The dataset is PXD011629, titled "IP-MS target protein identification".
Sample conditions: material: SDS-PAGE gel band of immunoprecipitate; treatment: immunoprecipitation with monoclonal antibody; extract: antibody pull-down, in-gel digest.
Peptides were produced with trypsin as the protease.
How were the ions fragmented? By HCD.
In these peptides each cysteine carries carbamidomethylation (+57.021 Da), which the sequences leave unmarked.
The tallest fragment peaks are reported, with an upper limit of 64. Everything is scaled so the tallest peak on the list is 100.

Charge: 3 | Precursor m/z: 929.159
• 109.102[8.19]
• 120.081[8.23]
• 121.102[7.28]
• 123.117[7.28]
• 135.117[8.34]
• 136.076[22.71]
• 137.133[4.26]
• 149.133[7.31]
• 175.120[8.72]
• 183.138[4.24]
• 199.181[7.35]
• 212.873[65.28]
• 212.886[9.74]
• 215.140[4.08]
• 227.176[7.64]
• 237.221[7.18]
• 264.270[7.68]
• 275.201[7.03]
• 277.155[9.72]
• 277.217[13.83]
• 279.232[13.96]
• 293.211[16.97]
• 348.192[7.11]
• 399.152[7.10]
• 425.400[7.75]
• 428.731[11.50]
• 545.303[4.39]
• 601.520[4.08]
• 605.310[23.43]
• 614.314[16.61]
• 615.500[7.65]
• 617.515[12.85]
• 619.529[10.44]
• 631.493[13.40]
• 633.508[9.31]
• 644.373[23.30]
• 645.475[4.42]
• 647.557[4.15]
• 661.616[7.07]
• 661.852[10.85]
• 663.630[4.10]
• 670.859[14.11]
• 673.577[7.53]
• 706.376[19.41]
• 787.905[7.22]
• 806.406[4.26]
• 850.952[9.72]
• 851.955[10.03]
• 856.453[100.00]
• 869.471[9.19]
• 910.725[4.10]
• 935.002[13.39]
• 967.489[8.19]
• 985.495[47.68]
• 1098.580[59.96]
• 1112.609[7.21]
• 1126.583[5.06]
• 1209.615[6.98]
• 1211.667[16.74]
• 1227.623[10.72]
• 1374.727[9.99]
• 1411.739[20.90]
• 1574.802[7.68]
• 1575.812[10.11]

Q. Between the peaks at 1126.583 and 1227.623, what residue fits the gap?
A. Measured gap 101.040 versus residue mass 101.048: a match to threonine (T).

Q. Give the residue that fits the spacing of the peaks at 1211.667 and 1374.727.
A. The gap amounts to 163.060; the matching residue is tyrosine (Y) at residue mass 163.063.

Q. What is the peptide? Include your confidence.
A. LLEERVEGAETLAYLIEPDVELQR 0.99

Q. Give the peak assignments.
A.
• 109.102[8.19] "unassigned"
• 120.081[8.23] "unassigned"
• 121.102[7.28] "unassigned"
• 123.117[7.28] "unassigned"
• 135.117[8.34] "unassigned"
• 136.076[22.71] "imm. Y"
• 137.133[4.26] "unassigned"
• 149.133[7.31] "unassigned"
• 175.120[8.72] "y1"
• 183.138[4.24] "unassigned"
• 199.181[7.35] "a2"
• 212.873[65.28] "unassigned"
• 212.886[9.74] "unassigned"
• 215.140[4.08] "internal-TL"
• 227.176[7.64] "b2"
• 237.221[7.18] "unassigned"
• 264.270[7.68] "unassigned"
• 275.201[7.03] "unassigned"
• 277.155[9.72] "internal-YL"
• 277.217[13.83] "unassigned"
• 279.232[13.96] "unassigned"
• 293.211[16.97] "unassigned"
• 348.192[7.11] "internal-LAY"
• 399.152[7.10] "unassigned"
• 425.400[7.75] "unassigned"
• 428.731[11.50] "y7++"
• 545.303[4.39] "y4"
• 601.520[4.08] "unassigned"
• 605.310[23.43] "b11-H2O++"
• 614.314[16.61] "b11++"
• 615.500[7.65] "unassigned"
• 617.515[12.85] "unassigned"
• 619.529[10.44] "unassigned"
• 631.493[13.40] "unassigned"
• 633.508[9.31] "unassigned"
• 644.373[23.30] "y5"
• 645.475[4.42] "unassigned"
• 647.557[4.15] "unassigned"
• 661.616[7.07] "unassigned"
• 661.852[10.85] "b12-H2O++"
• 663.630[4.10] "unassigned"
• 670.859[14.11] "b12++"
• 673.577[7.53] "unassigned"
• 706.376[19.41] "b13++"
• 787.905[7.22] "b14++"
• 806.406[4.26] "unassigned"
• 850.952[9.72] "unassigned"
• 851.955[10.03] "unassigned"
• 856.453[100.00] "y7"
• 869.471[9.19] "b7"
• 910.725[4.10] "unassigned"
• 935.002[13.39] "unassigned"
• 967.489[8.19] "y8-H2O"
• 985.495[47.68] "y8"
• 1098.580[59.96] "y9"
• 1112.609[7.21] "unassigned"
• 1126.583[5.06] "b10"
• 1209.615[6.98] "b11-H2O"
• 1211.667[16.74] "y10"
• 1227.623[10.72] "b11"
• 1374.727[9.99] "y11"
• 1411.739[20.90] "b13"
• 1574.802[7.68] "b14"
• 1575.812[10.11] "b14 iso1"

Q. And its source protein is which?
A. Armadillo repeat-containing protein 8 (ARMC8, Q8IUR7, Homo sapiens), residues 293 to 316.

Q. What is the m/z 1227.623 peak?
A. m/z 1227.623 represents b11, namely the first 11 residues (LLEERVEGAET), charge 1+.

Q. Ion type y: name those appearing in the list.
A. y1, y4, y5, y7, y8, y9, y10 and y11.

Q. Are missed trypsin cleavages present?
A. The enzyme failed to cut after R5, giving a count of 1.